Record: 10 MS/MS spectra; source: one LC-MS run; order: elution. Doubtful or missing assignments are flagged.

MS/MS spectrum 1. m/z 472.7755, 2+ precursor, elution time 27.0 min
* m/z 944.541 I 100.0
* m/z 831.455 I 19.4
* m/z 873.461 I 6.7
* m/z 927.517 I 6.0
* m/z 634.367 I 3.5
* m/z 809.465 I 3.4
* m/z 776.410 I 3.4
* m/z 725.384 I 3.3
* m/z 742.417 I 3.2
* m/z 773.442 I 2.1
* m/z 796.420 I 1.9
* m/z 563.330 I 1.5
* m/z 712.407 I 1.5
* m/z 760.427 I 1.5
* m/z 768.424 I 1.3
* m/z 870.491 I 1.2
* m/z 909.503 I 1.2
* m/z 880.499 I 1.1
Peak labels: 563.330: y5, 634.367: y6 +A, 742.417: b7, 773.442: y7-NH3, 870.491: y8-NH3, 725.384: b7-NH3, 796.420: b8-NH3, 944.541: parent
Peptide matches: {"GPRAFGRAL": "90%"}
Molecular formula: C42H69N15O10; Calculated mass: 943.5352 Da; Mass error: +1.3 ppm; Share of listed intensity explained: 72%; Organism: Homo sapiens; Order taken from the database: G1-R3, F5-R7, A8-L9

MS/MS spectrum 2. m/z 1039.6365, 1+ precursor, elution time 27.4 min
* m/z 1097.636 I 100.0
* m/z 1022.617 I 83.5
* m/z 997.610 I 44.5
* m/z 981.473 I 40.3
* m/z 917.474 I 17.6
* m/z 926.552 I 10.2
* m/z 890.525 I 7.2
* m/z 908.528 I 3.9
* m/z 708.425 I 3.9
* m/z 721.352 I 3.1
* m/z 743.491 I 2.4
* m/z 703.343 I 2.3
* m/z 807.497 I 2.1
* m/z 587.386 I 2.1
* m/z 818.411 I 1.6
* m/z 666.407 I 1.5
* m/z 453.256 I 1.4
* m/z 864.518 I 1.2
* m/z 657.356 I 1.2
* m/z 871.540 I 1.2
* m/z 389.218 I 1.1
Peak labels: 587.386: y5, 743.491: y6 +R, 871.540: y7 +Q, 453.256: b4, 708.425: b6 +VR, 807.497: b7 +V, 908.528: b8 +T, 890.525: b8-H2O, 1022.617: parent-NH3
Peptide matches: {"APQRVRVTL": "99%"}
Molecular formula: C45H82N16O12; Calculated mass: 1038.6298 Da; Mass error: -0.6 ppm; Share of listed intensity explained: 32%; Organism: Homo sapiens; Order taken from the database: A1-P2, V5-R6

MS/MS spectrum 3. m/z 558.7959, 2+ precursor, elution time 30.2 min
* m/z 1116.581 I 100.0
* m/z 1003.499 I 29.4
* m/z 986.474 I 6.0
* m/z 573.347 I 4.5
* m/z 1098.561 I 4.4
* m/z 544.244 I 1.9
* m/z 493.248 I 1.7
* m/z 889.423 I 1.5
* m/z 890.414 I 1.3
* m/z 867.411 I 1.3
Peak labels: 573.347: y4, 1003.499: y8, 544.244: b5, 493.248: b8++ +RRE, 889.423: y7-NH3, 986.474: y8-NH3, 1116.581: parent
Peptide matches: {"IPSMDRREL": "90%"}
Molecular formula: C46H81N15O15S; Calculated mass: 1115.5757 Da; Mass error: +1.4 ppm; Share of listed intensity explained: 95%; Organism: Homo sapiens; Order taken from the database: P2-D5, R6-E8

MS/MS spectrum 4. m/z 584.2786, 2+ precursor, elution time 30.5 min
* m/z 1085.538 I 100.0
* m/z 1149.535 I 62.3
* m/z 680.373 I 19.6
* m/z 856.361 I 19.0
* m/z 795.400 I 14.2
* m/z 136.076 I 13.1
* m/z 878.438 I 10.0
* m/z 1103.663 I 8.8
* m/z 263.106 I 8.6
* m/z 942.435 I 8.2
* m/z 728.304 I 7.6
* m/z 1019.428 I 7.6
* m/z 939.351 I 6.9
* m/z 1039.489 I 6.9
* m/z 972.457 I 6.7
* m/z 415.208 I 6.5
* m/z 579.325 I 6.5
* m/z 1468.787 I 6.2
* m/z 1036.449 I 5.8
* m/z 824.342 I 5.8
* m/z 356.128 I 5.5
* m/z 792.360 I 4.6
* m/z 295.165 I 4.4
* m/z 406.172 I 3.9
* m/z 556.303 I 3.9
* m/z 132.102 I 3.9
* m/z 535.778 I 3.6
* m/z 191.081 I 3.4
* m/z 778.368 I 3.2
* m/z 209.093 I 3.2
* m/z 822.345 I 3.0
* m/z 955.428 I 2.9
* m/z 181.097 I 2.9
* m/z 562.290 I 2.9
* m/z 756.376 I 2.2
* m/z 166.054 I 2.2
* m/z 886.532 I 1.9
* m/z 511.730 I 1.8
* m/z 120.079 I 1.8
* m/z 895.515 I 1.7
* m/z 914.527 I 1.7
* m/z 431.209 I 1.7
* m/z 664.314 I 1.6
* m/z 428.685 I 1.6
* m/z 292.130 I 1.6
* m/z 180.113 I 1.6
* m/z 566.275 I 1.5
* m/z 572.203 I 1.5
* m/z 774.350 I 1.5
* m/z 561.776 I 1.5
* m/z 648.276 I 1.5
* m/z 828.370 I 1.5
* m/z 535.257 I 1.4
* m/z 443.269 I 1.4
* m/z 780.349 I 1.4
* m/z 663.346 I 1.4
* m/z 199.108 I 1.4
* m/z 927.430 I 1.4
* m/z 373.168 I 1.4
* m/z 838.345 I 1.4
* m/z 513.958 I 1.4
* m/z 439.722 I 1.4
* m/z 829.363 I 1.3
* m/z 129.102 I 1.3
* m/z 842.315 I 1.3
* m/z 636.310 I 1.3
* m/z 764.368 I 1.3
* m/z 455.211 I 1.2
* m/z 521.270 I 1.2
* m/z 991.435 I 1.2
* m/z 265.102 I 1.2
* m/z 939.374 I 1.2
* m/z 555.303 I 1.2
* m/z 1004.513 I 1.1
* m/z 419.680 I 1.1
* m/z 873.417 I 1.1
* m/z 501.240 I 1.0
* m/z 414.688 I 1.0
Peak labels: 132.102: y1 +L, 295.165: y2 +Y, 579.325: y4 +RQ, 680.373: y5 +T, 795.400: y6 +D, 942.435: y7 +M[Oxidation], 1039.489: y8 +P, 373.168: b6++, 1036.449: b8 +QY, 663.346: y5-NH3, 778.368: y6-NH3, 878.438: y7-CH4SO, 511.730: y8-NH3++, 209.093: b2-NH3, 356.128: b3-NH3, 572.203: b5-NH3, 728.304: b6-NH3, 856.361: b7-NH3, 428.685: b7-NH3++, 972.457: b8-CH4SO, 1019.428: b8-NH3, 501.240: int DTRQ, 136.076: Y immonium
Peptide matches: {"QPM[Oxidation]DTRQYL": "99%"}
Molecular formula: C49H78N14O17S; Calculated mass: 1166.5390 Da; Mass error: +3.1 ppm; Share of listed intensity explained: 35%; Organism: Homo sapiens; Order taken from the database: none

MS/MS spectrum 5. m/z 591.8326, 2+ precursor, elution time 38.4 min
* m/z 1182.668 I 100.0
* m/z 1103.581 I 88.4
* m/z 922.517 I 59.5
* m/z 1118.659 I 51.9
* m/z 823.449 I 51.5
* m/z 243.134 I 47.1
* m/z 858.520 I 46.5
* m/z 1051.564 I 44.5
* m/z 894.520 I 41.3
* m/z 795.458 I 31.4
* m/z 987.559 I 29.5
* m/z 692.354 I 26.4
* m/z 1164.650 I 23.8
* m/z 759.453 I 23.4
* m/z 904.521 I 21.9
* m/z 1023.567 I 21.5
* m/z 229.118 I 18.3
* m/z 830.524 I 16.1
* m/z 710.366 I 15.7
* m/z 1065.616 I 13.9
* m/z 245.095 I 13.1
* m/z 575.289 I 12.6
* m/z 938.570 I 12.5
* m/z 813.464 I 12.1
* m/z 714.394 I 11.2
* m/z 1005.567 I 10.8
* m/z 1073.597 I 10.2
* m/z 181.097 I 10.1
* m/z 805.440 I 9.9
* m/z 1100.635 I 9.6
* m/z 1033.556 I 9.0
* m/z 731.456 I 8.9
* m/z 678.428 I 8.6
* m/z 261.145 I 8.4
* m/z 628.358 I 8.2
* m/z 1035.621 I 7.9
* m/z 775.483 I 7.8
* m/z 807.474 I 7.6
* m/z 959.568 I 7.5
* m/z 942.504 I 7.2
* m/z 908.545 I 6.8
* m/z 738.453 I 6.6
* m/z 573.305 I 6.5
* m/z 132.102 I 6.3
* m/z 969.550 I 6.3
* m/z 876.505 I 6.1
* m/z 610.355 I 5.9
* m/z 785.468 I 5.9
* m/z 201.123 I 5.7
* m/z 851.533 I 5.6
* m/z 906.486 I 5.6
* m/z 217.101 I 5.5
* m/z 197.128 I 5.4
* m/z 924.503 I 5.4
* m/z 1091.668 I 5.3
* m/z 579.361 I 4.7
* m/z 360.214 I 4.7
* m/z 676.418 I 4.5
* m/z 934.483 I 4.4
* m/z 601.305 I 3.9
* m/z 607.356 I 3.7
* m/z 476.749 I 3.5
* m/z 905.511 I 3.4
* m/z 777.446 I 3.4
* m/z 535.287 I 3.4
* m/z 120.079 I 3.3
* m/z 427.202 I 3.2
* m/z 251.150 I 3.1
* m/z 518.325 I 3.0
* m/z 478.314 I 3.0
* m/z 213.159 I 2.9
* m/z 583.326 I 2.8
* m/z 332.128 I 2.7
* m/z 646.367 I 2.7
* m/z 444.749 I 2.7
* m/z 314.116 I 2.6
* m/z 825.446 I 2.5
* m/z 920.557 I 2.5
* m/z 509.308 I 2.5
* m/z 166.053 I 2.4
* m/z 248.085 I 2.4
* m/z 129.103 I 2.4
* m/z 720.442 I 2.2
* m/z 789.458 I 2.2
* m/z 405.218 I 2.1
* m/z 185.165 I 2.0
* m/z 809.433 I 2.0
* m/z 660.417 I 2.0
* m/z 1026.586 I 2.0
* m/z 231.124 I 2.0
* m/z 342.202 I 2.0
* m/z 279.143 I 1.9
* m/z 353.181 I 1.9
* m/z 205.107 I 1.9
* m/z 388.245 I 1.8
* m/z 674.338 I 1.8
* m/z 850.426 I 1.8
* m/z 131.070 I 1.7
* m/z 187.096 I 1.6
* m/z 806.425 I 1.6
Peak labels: 132.102: y1 +L, 261.145: y2 +E, 360.214: y3 +V, 610.355: y5 +HI, 738.453: y6 +K, 851.533: y7 +L, 938.570: y8 +S, 1035.621: y9 +P, 245.095: b2 +M[Oxidation]P, 332.128: b3 +S, 573.305: b5 +LK, 710.366: b6 +H, 823.449: b7 +I, 922.517: b8 +V, 1051.564: b9 +E, 243.134: y2-H2O, 342.202: y3-H2O, 720.442: y6-H2O, 920.557: y8-H2O, 509.308: y9-H2O++, 181.097: b2-CH4SO, 314.116: b3-H2O, 427.202: b4-H2O, 646.367: b6-CH4SO, 692.354: b6-H2O, 759.453: b7-CH4SO, 805.440: b7-H2O, 806.425: b7-NH3, 858.520: b8-CH4SO, 987.559: b9-CH4SO, 1033.556: b9-H2O, 217.101: a2, 795.458: a7, 894.520: a8, 1023.567: a9, 478.314: int KHIV, 676.418: int PSLKHI
Peptide matches: {"M[Oxidation]PSLKHIVEL": "99%"}
Molecular formula: C53H91N13O15S; Calculated mass: 1181.6478 Da; Mass error: +2.4 ppm; Share of listed intensity explained: 49%; Organism: Homo sapiens; Order taken from the database: none

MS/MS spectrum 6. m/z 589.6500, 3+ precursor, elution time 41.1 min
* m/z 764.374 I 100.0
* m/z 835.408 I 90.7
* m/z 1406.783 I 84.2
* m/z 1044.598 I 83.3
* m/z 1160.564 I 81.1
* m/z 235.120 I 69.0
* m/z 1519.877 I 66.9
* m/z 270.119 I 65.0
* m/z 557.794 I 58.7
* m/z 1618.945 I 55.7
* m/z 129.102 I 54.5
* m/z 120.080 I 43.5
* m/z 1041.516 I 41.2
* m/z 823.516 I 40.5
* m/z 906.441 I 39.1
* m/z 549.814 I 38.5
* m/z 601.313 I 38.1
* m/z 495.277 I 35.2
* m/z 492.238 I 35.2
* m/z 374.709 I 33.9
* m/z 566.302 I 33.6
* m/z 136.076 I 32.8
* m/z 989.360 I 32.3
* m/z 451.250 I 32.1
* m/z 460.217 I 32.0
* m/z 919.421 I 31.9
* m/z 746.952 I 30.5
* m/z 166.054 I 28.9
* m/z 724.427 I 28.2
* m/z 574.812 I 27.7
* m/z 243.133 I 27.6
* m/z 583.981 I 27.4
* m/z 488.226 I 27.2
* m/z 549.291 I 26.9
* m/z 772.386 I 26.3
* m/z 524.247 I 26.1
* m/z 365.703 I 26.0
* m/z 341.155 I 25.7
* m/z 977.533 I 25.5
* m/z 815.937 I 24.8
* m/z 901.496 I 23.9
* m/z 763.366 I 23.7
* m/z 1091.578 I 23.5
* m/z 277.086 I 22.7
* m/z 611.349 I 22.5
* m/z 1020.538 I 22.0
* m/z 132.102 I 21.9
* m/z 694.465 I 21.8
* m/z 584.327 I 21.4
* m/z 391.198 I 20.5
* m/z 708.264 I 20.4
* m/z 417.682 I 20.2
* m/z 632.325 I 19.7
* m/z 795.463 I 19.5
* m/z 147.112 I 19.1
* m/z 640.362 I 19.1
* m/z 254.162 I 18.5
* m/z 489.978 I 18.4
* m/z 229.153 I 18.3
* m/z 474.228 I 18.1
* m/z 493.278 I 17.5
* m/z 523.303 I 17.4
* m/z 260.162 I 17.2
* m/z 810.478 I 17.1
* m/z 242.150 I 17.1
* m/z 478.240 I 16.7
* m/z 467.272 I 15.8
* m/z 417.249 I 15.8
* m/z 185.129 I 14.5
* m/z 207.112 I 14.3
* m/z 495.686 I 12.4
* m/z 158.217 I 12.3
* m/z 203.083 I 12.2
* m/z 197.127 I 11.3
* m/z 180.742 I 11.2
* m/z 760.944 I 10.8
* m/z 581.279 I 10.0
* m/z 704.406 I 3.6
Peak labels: 270.119: y2 +HN, 341.155: y3 +A, 488.226: y4 +F, 601.313: y5 +L, 764.374: y6 +Y, 835.408: y7 +A, 906.441: y8 +A, 235.120: b2 +HP, 478.240: b4 +KD, 374.709: b7++ +AKA, 640.362: b12++, 365.703: b7-H2O++, 493.278: b10-H2O++, 574.812: b11-H2O++, 583.981: parent-NH3+++, 611.349: int PKDAKA, 120.080: F immonium, 136.076: Y immonium
Peptide matches: {"HPKDAKALAAYLFAHN": "99%"}
Molecular formula: C82H123N23O21; Calculated mass: 1765.9264 Da; Mass error: +1.0 ppm; Share of listed intensity explained: 30%; Organism: Homo sapiens; Order taken from the database: H1-P2, K3-D4, A5-A7, H15-N16

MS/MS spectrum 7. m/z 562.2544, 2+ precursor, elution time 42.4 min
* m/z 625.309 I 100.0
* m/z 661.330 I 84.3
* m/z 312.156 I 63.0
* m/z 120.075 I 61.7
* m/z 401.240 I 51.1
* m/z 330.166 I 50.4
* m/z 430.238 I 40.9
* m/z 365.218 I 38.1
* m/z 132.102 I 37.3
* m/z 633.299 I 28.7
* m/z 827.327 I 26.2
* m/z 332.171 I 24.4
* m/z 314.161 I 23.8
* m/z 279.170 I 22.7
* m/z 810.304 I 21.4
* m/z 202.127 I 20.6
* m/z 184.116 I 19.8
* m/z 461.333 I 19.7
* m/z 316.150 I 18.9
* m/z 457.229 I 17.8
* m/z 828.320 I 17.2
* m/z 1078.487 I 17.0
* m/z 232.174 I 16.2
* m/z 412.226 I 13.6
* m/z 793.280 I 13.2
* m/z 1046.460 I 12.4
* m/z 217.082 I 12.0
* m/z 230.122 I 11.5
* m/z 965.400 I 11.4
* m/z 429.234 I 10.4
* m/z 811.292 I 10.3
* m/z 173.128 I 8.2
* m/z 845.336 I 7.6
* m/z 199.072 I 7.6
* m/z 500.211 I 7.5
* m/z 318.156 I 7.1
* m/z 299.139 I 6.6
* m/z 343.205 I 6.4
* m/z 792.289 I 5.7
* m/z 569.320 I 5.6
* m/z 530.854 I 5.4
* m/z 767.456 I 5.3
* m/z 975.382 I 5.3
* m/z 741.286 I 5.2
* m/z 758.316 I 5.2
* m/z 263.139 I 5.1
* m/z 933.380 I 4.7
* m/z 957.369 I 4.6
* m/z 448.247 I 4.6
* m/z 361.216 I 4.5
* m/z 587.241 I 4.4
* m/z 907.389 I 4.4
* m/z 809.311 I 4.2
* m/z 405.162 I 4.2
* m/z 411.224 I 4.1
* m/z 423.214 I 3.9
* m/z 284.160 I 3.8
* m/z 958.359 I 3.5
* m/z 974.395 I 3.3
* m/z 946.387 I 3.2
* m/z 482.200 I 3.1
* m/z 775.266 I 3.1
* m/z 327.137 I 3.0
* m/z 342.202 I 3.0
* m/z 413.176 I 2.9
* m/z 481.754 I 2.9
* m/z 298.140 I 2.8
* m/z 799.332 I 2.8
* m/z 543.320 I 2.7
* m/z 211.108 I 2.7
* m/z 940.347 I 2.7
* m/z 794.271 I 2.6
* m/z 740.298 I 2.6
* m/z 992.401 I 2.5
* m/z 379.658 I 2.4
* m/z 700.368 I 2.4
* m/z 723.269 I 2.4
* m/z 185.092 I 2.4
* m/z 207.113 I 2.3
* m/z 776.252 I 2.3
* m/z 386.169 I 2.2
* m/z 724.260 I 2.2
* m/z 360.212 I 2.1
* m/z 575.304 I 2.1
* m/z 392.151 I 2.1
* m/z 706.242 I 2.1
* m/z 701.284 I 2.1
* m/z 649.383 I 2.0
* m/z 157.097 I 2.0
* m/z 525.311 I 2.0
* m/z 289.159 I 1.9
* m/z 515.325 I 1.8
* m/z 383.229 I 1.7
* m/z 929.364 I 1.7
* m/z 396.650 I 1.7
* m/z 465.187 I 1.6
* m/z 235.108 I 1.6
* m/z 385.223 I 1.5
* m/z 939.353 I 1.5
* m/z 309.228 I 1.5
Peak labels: 132.102: y1 +L, 279.170: y2 +F, 185.092: b2 +SP, 299.139: b3 +N, 386.169: b4 +S, 500.211: b5 +N, 587.241: b6 +S, 701.284: b7 +N, 758.316: b8 +G, 845.336: b9 +S, 992.401: b10 +F, 482.200: b5-H2O, 740.298: b8-H2O, 741.286: b8-NH3, 827.327: b9-H2O, 828.320: b9-NH3, 974.395: b10-H2O, 975.382: b10-NH3, 157.097: a2
Peptide matches: {"SPNSNSNGSFL": "90%"}
Molecular formula: C46H70N14O19; Calculated mass: 1122.4942 Da; Mass error: +0.1 ppm; Share of listed intensity explained: 14%; Organism: Homo sapiens; Order taken from the database: S1-P2

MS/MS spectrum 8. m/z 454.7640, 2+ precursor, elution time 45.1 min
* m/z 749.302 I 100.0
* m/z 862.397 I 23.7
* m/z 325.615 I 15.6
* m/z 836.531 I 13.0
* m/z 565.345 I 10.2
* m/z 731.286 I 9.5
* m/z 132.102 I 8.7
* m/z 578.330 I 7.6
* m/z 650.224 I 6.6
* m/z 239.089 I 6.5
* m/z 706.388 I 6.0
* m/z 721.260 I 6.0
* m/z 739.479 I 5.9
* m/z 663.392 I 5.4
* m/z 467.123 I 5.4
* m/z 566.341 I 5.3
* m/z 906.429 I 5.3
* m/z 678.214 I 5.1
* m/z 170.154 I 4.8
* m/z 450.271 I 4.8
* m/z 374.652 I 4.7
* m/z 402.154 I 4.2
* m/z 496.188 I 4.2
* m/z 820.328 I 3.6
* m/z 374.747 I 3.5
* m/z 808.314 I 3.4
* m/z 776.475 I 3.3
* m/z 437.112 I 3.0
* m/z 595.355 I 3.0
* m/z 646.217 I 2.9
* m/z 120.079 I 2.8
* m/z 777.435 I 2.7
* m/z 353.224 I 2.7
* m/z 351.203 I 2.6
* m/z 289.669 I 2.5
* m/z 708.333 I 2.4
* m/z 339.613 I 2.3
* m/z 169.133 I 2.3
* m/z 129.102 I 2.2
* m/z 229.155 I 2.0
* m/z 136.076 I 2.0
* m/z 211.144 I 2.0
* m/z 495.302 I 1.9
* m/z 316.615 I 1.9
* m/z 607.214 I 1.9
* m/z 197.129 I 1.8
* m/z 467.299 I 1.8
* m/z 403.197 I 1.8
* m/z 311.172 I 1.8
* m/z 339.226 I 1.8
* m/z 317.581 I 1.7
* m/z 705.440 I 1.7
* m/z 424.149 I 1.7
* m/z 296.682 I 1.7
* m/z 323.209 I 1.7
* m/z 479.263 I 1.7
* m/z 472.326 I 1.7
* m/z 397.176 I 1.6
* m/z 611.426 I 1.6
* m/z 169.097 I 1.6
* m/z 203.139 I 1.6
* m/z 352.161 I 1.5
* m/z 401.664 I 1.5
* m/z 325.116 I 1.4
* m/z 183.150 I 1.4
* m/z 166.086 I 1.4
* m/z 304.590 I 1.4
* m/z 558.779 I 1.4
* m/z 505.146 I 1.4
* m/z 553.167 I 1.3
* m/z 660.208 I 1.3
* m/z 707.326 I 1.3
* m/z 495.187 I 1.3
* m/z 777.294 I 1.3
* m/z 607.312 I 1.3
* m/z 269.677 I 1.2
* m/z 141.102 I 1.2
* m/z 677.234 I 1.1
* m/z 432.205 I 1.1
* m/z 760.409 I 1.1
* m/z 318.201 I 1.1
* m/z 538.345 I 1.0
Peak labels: 132.102: y1 +L, 203.139: y2 +A, 197.129: b2 +VP, 351.203: b4 +GP, 450.271: b5 +V, 578.330: b6 +Q, 706.388: b7 +Q, 169.133: a2, 323.209: a4
Peptide matches: {"VPGPVQQAL": "75%", "IPPAAQQAL": "10%"}
The fragments do not clearly separate these candidates.

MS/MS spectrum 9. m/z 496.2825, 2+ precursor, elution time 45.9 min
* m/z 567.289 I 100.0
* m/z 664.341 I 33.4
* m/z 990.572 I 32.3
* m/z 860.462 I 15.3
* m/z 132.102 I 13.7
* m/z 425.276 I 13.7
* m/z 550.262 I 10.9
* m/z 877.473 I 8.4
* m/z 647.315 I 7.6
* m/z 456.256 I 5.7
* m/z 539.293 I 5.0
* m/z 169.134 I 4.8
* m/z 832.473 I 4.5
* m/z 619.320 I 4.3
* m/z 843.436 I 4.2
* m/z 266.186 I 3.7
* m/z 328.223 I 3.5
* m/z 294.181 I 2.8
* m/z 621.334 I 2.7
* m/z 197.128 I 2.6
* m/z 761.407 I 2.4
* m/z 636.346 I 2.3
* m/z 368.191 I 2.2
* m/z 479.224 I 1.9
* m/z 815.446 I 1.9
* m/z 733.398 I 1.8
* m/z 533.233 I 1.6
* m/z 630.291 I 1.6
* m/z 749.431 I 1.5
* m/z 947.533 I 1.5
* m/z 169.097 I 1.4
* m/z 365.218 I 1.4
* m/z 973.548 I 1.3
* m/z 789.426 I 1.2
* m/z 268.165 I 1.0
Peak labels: 132.102: y1 +L, 328.223: y3 +PV, 425.276: y4 +P, 169.097: b2 +AP, 268.165: b3 +V, 567.289: b6 +GNQ, 664.341: b7 +P, 860.462: b9 +PV, 550.262: b6-NH3, 647.315: b7-NH3, 843.436: b9-NH3, 539.293: a6, 636.346: a7, 832.473: a9, 169.134: int PV-CO, 197.128: int PV, 294.181: int PPV, 368.191: int PVGN
Peptide matches: {"APVGNQPPVL": "99%"}
Molecular formula: C45H74N12O13; Calculated mass: 990.5498 Da; Mass error: +0.6 ppm; Share of listed intensity explained: 75%; Organism: Homo sapiens; Order taken from the database: A1-P2, G4-Q6, P8-V9

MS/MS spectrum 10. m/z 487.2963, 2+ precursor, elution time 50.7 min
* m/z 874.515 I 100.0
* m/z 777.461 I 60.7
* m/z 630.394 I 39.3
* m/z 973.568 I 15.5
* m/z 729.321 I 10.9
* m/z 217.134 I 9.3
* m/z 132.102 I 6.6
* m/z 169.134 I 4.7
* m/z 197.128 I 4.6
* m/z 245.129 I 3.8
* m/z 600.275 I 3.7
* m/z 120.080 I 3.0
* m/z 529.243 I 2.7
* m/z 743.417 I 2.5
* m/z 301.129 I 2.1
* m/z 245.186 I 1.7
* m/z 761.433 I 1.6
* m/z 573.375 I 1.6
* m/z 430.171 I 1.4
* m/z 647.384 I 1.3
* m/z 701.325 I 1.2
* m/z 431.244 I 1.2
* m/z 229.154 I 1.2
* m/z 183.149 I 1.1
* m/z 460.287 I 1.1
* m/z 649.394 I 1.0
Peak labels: 132.102: y1 +L, 460.287: y4 +RAT, 573.375: y5 +L, 630.394: y6 +G, 777.461: y7 +F, 874.515: y8 +P, 197.128: b2 +VP, 169.134: a2, 217.134: int PF-CO, 245.129: int PF, 120.080: F immonium
Peptide matches: {"VPFGLRATL": "99%"}
Molecular formula: C46H76N12O11; Calculated mass: 972.5757 Da; Mass error: +2.5 ppm; Share of listed intensity explained: 83%; Organism: Homo sapiens; Order taken from the database: R6-T8

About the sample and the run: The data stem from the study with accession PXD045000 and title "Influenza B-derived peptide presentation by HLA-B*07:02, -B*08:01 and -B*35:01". Organism of origin: Homo sapiens. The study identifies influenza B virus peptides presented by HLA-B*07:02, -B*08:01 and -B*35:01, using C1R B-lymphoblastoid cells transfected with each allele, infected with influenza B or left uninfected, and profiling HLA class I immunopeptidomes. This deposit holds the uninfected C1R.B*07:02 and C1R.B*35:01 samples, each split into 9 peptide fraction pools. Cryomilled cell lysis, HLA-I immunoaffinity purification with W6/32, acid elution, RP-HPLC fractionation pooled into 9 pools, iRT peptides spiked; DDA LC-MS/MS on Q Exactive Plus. Sample conditions: strain: C1R.B*07:02; material: B-lymphoblastoid cells; genotype: transfected with HLA-B*07:02; treatment: uninfected; extract: HLA class I peptides immunopurified with W6/32 antibody; fraction: pool 4. Note that the peptides were measured with no protease digestion.